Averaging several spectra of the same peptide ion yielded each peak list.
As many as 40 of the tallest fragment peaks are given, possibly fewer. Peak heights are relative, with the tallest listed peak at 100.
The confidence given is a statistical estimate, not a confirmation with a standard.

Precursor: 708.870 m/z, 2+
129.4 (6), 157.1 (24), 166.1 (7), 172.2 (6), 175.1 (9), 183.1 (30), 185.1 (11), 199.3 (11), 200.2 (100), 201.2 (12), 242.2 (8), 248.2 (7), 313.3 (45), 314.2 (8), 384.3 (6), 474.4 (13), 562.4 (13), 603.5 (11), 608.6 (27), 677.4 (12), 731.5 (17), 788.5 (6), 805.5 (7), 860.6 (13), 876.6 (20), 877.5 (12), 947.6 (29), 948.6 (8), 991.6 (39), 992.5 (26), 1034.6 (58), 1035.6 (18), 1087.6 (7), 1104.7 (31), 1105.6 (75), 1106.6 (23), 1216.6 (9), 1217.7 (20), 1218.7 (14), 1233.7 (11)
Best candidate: AQILDAQDSQVTK, 0.99
Modifications: none
Monoisotopic mass: 1415.7256 Da
Stretches of unproven order: A1-Q2, S9-V11, T12-K13
Labelled peaks: a2 172.2, b2-NH3 183.1, b2 200.2, y2 248.2, b3 313.3, y5 562.4, y6 677.4, y7-NH3 788.5, y7 805.5, y8 876.6, y8 iso1 877.5, y9 991.6, y9 iso1 992.5, y10-NH3 1087.6, y10 1104.7, y11 1217.7, y11 iso1 1218.7

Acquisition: Organism: Zea mays. Which fragmentation method? HCD. Fragment m/z values are accurate only to about 0.5.